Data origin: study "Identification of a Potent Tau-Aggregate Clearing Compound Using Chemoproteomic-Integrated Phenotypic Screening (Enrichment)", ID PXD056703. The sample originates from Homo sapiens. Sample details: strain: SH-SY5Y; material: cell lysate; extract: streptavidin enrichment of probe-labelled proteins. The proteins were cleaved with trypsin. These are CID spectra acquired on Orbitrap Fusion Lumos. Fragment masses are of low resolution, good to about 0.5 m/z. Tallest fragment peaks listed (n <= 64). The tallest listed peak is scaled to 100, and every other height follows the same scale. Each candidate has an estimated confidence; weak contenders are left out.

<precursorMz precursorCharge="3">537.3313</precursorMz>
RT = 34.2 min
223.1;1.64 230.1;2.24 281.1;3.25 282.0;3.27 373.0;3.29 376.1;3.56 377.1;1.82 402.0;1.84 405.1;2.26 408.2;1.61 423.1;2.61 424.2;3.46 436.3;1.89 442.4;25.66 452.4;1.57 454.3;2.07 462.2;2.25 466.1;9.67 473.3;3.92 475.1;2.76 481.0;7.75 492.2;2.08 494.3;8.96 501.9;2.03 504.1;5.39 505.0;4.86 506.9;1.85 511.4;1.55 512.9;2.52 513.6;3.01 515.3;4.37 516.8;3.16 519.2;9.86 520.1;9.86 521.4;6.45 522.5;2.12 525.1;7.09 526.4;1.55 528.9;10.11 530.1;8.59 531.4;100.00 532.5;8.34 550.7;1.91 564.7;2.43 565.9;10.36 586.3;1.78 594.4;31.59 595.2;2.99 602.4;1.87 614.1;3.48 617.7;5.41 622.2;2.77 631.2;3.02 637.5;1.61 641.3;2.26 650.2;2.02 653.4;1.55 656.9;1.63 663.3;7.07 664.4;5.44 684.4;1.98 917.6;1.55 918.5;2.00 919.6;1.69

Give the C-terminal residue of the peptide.
Lysine, symbol K.

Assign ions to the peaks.
y1 at 376.1 | b4 at 423.1 | y8(3+) at 442.4 | y10(3+) at 494.3 | b6-18 at 519.2 | prec-18(3+) at 531.4 | y6(2+) at 565.9 | y7(2+) at 594.4 | b7 at 650.2

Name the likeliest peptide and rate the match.
EGVHGGLINK(tmt)K(tmt) (99%)

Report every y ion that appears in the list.
y1, y6, y7, y8 and y10.

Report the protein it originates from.
Profilin-1 (PFN1, P07737), residues 117 to 127.

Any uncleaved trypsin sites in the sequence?
No cut occurred after K10, so the count is 1.